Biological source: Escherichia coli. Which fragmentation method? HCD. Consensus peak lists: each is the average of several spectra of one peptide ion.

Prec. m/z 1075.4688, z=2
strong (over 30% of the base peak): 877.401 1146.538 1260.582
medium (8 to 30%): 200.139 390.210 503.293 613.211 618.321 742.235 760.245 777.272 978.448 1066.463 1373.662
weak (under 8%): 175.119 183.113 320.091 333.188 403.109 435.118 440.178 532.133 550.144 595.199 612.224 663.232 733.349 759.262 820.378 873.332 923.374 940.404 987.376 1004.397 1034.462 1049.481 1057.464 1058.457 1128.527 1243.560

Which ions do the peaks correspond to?
- 175.119: y1 +R
- 333.188: y3 +GT
- 390.210: y4 +G
- 503.293: y5 +L
- 618.321: y6 +D
- 733.349: y7 +D
- 820.378: y8 +S
- 877.401: y9 +G
- 978.448: y10 +T
- 1049.481: y11 +A
- 1146.538: y12 +P
- 1260.582: y13 +N
- 1373.662: y14 +I
- 777.272: b7
- 1004.397: b9 +IN
- 1128.527: y12-H2O
- 1243.560: y13-NH3
- 440.178: b4-H2O
- 612.224: b6-H2O
- 613.211: b6-NH3
- 759.262: b7-H2O
- 760.245: b7-NH3
- 873.332: b8-NH3
- 940.404: b9-CH4SO
- 987.376: b9-NH3
- 200.139: a2
- 1066.463: parent-H2O++
- 320.091: int. GDM(ox)
- 403.109: int. DDGD
- 435.118: int. DGDM(ox)

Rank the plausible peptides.
QVDDGDM(ox)INPATGSDDLGGTR, 99%

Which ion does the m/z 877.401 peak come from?
m/z 877.401 represents y9, namely the last 9 residues (GSDDLGGTR), charge 1+.

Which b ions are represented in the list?
b7 and b9.

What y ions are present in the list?
y1, y3, y4, y5, y6, y7, y8, y9, y10, y11, y12, y13 and y14.